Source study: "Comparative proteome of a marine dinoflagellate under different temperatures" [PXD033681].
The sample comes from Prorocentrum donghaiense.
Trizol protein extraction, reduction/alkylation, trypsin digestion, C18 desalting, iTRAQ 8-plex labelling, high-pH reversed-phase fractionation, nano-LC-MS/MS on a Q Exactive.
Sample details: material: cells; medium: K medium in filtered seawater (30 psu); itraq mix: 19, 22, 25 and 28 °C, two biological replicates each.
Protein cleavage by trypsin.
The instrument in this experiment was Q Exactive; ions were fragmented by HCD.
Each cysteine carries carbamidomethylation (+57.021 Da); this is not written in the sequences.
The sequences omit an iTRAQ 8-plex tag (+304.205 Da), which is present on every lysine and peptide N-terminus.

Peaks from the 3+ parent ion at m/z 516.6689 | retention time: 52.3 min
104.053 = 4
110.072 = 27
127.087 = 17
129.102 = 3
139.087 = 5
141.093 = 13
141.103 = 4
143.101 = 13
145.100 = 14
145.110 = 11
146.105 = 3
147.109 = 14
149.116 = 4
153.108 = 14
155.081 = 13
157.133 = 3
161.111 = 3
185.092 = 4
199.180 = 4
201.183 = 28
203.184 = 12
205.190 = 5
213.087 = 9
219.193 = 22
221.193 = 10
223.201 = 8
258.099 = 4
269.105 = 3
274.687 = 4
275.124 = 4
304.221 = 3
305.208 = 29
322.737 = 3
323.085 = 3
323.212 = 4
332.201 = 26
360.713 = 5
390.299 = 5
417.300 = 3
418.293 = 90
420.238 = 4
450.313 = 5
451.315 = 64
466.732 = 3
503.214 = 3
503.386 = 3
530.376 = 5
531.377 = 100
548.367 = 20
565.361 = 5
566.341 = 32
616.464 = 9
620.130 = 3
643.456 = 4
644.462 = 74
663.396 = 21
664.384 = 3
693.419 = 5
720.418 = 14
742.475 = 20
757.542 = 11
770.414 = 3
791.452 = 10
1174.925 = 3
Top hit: ILLIAGPDK [99%]
Mods: only the fixed ones
Calculated mass: 1546.9908 Da
Error: -3.8 ppm
Explained intensity: 58%
Backbone bonds with an ion: 8 of 8
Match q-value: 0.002
From protein: Uncharacterized protein (PCOR1329_LOCUS41295, A0ABN9TQY6)
Residues: 213-221
Precursor neutral mass: 1546.985 Da
Order taken from the database: none
Peaks accounted for: 531.38 is b2+; 418.29 is b1+; 644.46 is b3+; 451.32 is y1+; 566.34 is y2+; 332.20 is y3++; 663.40 is y3+; 127.09 is internal-GP-CO; 720.42 is y4+; 155.08 is internal-GP; 757.54 is b4+; 791.45 is y5+; 213.09 is internal-PD; 616.46 is a3+; 390.30 is a1+; 360.71 is y4++; 185.09 is internal-PD-CO; 503.39 is a2+